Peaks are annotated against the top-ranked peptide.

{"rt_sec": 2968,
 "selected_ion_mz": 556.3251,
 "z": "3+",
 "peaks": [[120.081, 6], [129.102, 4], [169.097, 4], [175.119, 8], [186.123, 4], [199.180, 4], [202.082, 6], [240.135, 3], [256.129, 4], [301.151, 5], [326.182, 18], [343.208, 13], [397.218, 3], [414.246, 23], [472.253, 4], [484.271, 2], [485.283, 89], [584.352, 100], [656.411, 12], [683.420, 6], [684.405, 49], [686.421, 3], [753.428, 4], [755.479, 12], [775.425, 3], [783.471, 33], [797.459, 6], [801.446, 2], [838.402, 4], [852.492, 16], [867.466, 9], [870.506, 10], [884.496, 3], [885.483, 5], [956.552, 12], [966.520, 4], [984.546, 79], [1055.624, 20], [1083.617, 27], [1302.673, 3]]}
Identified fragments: y1 +R 175.119; y3 +PA 343.208; y4 +A 414.246; y5 +A 485.283; y6 +V 584.352; y7 +V 683.420; y8 +N 797.459; y9 +S 884.496; b4 472.253; b6 +IV 684.405; b7 +V 783.471; b8 +S 870.506; b9 +N 984.546; b10 +V 1083.617; y3-NH3 326.182; y4-NH3 397.218; y9-NH3 867.466; b8-H2O 852.492; a6 656.411; a7 755.479; a9 956.552; a10 1055.624; int. AP 169.097; int. SN 202.082; int. AAP 240.135; int. VSN 301.151
Suggested sequence: SIRDIVVSNVVAAPAR (prob. 0.99)
Modified residues: none | Molecular formula: C72H127N23O22 | Monoisotopic mass: 1665.9526 Da | Matched intensity: 92% | Bond coverage: 10 of 15 | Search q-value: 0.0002 | Organism: Candida albicans | Observed mass: 1665.953 Da

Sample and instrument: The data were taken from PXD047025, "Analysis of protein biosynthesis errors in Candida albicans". Organism: Candida albicans. Peptides were generated by digestion with trypsin. Spectra from Q Exactive.